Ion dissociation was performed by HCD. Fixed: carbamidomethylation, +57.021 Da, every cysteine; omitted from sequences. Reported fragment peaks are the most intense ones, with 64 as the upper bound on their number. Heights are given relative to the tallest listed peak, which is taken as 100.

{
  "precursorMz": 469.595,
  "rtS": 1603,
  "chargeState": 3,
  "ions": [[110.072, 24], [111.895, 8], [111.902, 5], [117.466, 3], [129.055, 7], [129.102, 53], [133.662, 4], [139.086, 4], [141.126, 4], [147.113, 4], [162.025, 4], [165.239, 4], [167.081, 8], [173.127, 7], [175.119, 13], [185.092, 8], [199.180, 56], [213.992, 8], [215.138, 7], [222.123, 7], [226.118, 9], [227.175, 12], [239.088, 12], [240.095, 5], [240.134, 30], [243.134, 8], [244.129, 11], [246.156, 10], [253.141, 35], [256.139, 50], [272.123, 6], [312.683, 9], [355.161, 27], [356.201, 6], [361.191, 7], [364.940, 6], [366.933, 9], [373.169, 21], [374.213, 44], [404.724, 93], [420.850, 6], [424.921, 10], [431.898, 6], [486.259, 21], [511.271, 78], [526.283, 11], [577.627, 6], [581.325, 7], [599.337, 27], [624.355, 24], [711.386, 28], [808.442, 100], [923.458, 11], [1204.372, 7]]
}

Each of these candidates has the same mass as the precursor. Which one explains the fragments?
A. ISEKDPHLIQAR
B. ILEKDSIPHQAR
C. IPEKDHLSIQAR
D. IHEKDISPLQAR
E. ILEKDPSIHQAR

The answer is E.

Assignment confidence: very high, 99%
Peak assignments:
| m/z | ion |
|---|---|
| 808.442 | y7+ |
| 404.724 | y7++ |
| 511.271 | y4+ |
| 199.180 | a2+ |
| 256.139 | y4++ |
| 374.213 | y3+ |
| 711.386 | y6+ |
| 355.161 | int(EKD-H2O) |
| 599.337 | b5+ |
| 624.355 | y5+ |
| 110.072 | immonium H |
| 373.169 | int(EKD) |
| 175.119 | y1+ |
| 227.175 | b2+ |
| 526.283 | y9++ |
| 244.129 | int(KD) |
| 923.458 | y8+ |
| 246.156 | y2+ |
| 312.683 | y5++ |
| 185.092 | int(PS) |
| 243.134 | int(LE) |
| 167.081 | int(PS-H2O) |
| 215.138 | int(LE-CO) |
| 431.898 | y11+++ |
| 356.201 | y6++ |